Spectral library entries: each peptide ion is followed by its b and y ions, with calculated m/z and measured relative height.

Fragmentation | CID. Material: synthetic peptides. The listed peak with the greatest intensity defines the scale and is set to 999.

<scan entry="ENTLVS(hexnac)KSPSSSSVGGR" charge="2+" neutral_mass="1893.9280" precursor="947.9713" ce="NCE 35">
<productMz>289.162 345.140 458.225 475.262 557.293 562.294 649.326 736.358 754.360 826.429 833.411 847.404 883.450 920.443 975.499 1048.538 1062.531</productMz>
<ab>20 20 50 20 180 30 20 20 20 20 579 360 130 999 10 130 110</ab>
<ann>"y3+" "b3+" "b4+" "y5+" "b5+" "y6+" "y7+" "y8+" "b13++" "y15++" "y9+" "b6+" "y16++" "y10+" "b7+" "y11+" "b8+"</ann>
</scan>

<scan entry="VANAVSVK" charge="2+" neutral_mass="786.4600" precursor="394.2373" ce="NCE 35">
<productMz>147.113 171.113 246.181 285.156 309.184 333.213 356.193 432.282 455.261 503.319 542.293 617.362 688.399</productMz>
<ab>20 310 30 80 50 110 100 180 60 160 10 999 140</ab>
<ann>"y1+" "b2+" "y2+" "b3+" "y6++" "y3+" "b4+" "y4+" "b5+" "y5+" "b6+" "y6+" "y7+"</ann>
</scan>

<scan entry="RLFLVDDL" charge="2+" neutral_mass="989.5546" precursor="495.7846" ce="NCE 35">
<productMz>247.129 270.192 315.210 362.156 417.261 430.237 461.224 530.345 574.308 629.413 721.377 744.440 859.467</productMz>
<ab>150 30 20 519 130 220 170 200 90 999 30 180 360</ab>
<ann>"y2+" "b2+" "b5++" "y3+" "b3+" "b7++" "y4+" "b4+" "y5+" "b5+" "y6+" "b6+" "b7+"</ann>
</scan>

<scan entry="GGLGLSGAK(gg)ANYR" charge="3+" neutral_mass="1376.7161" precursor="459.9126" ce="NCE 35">
<productMz>228.134 285.156 338.182 383.204 398.240 418.722 428.238 447.233 452.225 485.272 490.749 523.262 547.291 575.802 613.330 632.344</productMz>
<ab>50 30 20 90 80 50 80 120 50 20 380 130 190 999 20 90</ab>
<ann>"b3+" "b4+" "y2+" "y5++" "b5+" "y6++" "b9++" "y7++" "y3+" "b6+" "y8++" "y4+" "y9++" "y10++" "b8+" "y11++"</ann>
</scan>

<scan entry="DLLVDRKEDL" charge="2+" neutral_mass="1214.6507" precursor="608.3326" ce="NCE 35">
<productMz>229.118 247.129 342.202 376.171 388.201 420.751 437.735 441.271 485.272 494.277 504.266 542.785 550.819 556.298 660.367 712.399 775.394 840.494 874.463 969.536 987.547</productMz>
<ab>300 20 280 20 10 10 220 70 460 519 50 999 859 100 380 60 430 190 500 90 180</ab>
<ann>"b2+" "y2+" "b3+" "y3+" "y6++" "b7++" "y7++" "b4+" "b8++" "y8++" "y4+" "b9++" "y9++" "b5+" "y5+" "b6+" "y6+" "b7+" "y7+" "b8+" "y8+"</ann>
</scan>

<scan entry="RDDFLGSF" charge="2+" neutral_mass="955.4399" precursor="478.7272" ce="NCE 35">
<productMz>166.086 253.118 310.140 352.672 387.162 396.188 423.224 534.231 647.315 704.336 791.368</productMz>
<ab>529 190 300 30 100 240 140 120 619 300 999</ab>
<ann>"y1+" "y2+" "y3+" "b6++" "b3+" "b7++" "y4+" "b4+" "b5+" "b6+" "b7+"</ann>
</scan>

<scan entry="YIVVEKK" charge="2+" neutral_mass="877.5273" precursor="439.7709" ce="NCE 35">
<productMz>147.113 275.208 277.155 301.697 358.239 376.223 404.250 475.292 503.319 602.387 604.334 715.471 732.429</productMz>
<ab>20 170 280 20 20 70 40 20 190 999 130 40 10</ab>
<ann>"y1+" "y2+" "b2+" "y5++" "y6++" "b3+" "y3+" "b4+" "y4+" "y5+" "b5+" "y6+" "b6+"</ann>
</scan>

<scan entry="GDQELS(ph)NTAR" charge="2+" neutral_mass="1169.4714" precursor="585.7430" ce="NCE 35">
<productMz>173.056 175.119 246.156 301.114 347.204 371.168 430.157 435.689 461.247 499.719 543.241 557.232 628.245 710.239 741.329 824.282 870.372 925.330 996.367 998.430</productMz>
<ab>20 230 190 90 160 140 350 60 260 599 789 370 999 50 350 20 110 110 160 20</ab>
<ann>"b2+" "y1+" "y2+" "b3+" "y3+" "y6++" "b4+" "y7++" "y4+" "y8++" "b5+" "y9++" "y5+" "b6+" "y6+" "b7+" "y7+" "b8+" "b9+" "y8+"</ann>
</scan>

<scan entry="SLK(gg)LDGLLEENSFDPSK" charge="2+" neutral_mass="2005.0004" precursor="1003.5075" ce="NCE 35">
<productMz>331.198 443.261 446.225 526.730 542.306 556.345 593.293 671.372 680.325 725.838 728.394 782.380 794.368 838.412 841.478 886.939 903.449 923.411 930.455 954.562 959.991 1052.453 1083.604 1165.537 1212.647 1278.621 1326.690 1335.643 1413.722 1450.670 1560.790 1563.754 1675.817 1805.892 1859.902</productMz>
<ab>509 529 160 10 10 310 90 380 210 10 90 20 340 20 430 50 649 460 50 470 40 789 250 999 180 180 80 979 70 829 150 689 559 10 10</ab>
<ann>"y3+" "b3+" "y4+" "y9++" "b9++" "b4+" "y5+" "b5+" "y6+" "y13++" "b6+" "y14++" "y7+" "b14++" "b7+" "b15++" "y15++" "y8+" "b16++" "b8+" "y16++" "y9+" "b9+" "y10+" "b10+" "y11+" "b11+" "y12+" "b12+" "y13+" "b13+" "y14+" "b14+" "y15+" "b16+"</ann>
</scan>

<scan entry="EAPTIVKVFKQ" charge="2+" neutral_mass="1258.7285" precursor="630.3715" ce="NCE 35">
<productMz>275.171 422.240 431.281 512.271 521.308 530.332 557.337 565.850 611.340 649.403 748.472 838.503 861.556 962.603 985.572 1059.656 1113.667</productMz>
<ab>30 60 20 50 130 999 50 140 110 110 170 50 40 30 60 30 120</ab>
<ann>"y2+" "y3+" "y7++" "b5+" "y4+" "y9++" "b10++" "y10++" "b6+" "y5+" "y6+" "b8+" "y7+" "y8+" "b9+" "y9+" "b10+"</ann>
</scan>

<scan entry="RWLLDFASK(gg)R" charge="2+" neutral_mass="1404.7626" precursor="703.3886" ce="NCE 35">
<productMz>342.695 343.188 416.229 451.748 456.272 495.264 504.289 532.298 569.356 575.326 616.333 625.338 684.383 722.394 831.451 837.421 902.488 950.505 989.520 1063.589 1231.658 1249.669</productMz>
<ab>20 10 20 20 20 20 40 10 80 80 30 80 999 829 40 80 50 50 70 20 50 110</ab>
<ann>"b5++" "b2+" "b6++" "b7++" "b3+" "b8++" "y3+" "y8++" "b4+" "y4+" "b9++" "y9++" "b5+" "y5+" "b6+" "y6+" "b7+" "y7+" "b8+" "y8+" "b9+" "y9+"</ann>
</scan>